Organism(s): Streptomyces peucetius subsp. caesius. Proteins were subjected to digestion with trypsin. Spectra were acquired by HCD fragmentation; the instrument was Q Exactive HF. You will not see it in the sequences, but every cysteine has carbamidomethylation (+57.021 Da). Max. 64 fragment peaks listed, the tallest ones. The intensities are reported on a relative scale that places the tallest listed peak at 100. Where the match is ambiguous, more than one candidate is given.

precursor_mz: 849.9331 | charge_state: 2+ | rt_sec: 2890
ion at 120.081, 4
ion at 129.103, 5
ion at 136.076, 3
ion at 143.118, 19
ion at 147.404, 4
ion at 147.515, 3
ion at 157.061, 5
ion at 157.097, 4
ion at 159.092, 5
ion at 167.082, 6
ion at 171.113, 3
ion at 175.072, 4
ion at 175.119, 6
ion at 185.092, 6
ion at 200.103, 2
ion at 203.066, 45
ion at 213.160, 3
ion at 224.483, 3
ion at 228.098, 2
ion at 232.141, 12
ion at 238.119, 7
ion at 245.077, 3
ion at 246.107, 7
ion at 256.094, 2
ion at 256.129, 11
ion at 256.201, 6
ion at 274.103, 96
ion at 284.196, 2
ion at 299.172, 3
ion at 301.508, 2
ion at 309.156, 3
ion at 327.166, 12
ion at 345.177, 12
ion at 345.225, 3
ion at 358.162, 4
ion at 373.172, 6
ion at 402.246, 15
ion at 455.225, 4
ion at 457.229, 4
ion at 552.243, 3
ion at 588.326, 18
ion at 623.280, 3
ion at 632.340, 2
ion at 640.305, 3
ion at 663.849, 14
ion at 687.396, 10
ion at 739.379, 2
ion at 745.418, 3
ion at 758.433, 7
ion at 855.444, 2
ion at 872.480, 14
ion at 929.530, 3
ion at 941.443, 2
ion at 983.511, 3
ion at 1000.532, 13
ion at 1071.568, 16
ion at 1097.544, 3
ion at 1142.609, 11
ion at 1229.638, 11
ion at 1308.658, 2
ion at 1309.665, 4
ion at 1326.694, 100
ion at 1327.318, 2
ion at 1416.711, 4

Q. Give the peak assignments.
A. internal AV-CO 143.118, internal PS-CO 157.097, immonium W 159.092, internal PS-H2O 167.082, internal AV 171.113, a(2) 175.072, y(1) 175.119, internal PS 185.092, internal AQ 200.103, b(2) 203.066, y(2) 232.141, internal PSA-H2O 238.119, a(3) 246.107, b(3)-H2O 256.094, internal PSA 256.129, b(3) 274.103, internal PSAA 327.166, a(4) 345.177, y(3) 345.225, b(4) 373.172, y(4) 402.246, internal PSAAQ 455.225, y(5) 588.326, y(13)^2+ 663.849, y(6) 687.396, y(7) 758.433, y(8)-NH3 855.444, y(8) 872.480, y(9)-NH3 983.511, y(9) 1000.532, y(10) 1071.568, y(11) 1142.609, y(12) 1229.638, y(13)-NH3 1309.665, y(13) 1326.694

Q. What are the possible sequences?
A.
#1 SDAVPSAAQNAVWGLGR	99%

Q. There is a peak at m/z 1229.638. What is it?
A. Assignment for m/z 1229.638: y(12), i.e. the last 12 residues (SAAQNAVWGLGR), charge 1+.

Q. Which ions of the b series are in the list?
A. b2, b3 and b4.

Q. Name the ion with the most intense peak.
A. The peak at m/z 1326.694 is the ion y(13), which here means the last 13 residues (PSAAQNAVWGLGR), charge 1+.